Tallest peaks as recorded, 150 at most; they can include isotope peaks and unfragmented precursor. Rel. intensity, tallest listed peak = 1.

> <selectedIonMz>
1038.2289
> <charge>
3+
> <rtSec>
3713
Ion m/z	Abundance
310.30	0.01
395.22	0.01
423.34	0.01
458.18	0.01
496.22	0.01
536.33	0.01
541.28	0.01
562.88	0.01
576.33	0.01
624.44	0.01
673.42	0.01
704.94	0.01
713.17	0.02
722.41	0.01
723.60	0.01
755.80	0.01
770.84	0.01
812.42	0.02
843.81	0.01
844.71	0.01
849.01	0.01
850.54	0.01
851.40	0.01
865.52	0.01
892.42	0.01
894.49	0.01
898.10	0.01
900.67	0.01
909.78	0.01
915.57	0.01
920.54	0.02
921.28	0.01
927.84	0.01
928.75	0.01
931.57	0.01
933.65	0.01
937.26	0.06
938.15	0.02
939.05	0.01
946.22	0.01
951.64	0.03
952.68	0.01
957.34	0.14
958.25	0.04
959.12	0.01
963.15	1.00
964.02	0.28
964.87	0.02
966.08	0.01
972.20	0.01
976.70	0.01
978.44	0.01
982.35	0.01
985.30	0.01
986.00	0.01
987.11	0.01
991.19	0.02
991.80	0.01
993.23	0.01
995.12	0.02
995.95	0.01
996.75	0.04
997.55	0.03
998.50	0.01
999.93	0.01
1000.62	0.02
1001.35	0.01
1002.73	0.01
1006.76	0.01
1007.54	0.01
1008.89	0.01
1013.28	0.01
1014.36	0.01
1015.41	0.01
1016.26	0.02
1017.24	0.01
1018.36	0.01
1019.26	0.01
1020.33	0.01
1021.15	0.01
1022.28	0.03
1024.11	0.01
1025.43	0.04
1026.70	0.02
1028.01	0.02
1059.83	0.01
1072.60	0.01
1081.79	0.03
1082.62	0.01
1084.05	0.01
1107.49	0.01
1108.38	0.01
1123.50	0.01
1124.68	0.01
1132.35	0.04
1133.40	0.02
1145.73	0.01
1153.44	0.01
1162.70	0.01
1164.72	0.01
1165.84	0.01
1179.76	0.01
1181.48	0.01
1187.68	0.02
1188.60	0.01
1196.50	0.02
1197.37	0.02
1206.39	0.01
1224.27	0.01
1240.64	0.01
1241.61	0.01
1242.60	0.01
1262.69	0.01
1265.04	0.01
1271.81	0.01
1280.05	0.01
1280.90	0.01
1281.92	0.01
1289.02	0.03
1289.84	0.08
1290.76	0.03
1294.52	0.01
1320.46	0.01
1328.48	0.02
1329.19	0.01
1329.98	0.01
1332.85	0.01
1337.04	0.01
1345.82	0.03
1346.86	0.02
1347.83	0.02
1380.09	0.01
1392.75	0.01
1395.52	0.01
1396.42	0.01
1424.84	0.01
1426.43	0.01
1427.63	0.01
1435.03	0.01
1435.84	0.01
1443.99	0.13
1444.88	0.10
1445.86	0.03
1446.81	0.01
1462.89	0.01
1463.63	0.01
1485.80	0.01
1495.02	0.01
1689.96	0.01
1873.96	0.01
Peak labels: 996.75 is y9 | 713.17 is y12²⁺ +YHK | 937.26 is y16²⁺ | 1081.79 is y19²⁺ +SSD | 1132.35 is y20²⁺ +T | 1289.02 is y22²⁺ +WQ | 1345.82 is y23²⁺ +I | 1443.99 is y25²⁺ +PV | 963.15 is y25³⁺ | 951.64 is b8 | 952.68 is b8 iso1 | 997.55 is y9 iso1
Assignment: IIPVIWQTSSDGEFDYHKPLLSKPLTK
Probability: 99%
Other possibilities: none
Chemical formula: C146H226N34O41 | Calculated monoisotopic mass: 3111.6645 Da | Intensity explained: 44% | Bonds covered: 8 of 26 | Measured neutral mass: 3111.665 Da

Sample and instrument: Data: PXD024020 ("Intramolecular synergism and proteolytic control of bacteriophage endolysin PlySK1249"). Species in the dataset: Streptococcus agalactiae FSL S3-026 and Streptococcus dysgalactiae subsp. equisimilis SK1249. Digest: trypsin. Expect fragment mass errors of up to 0.5 m/z.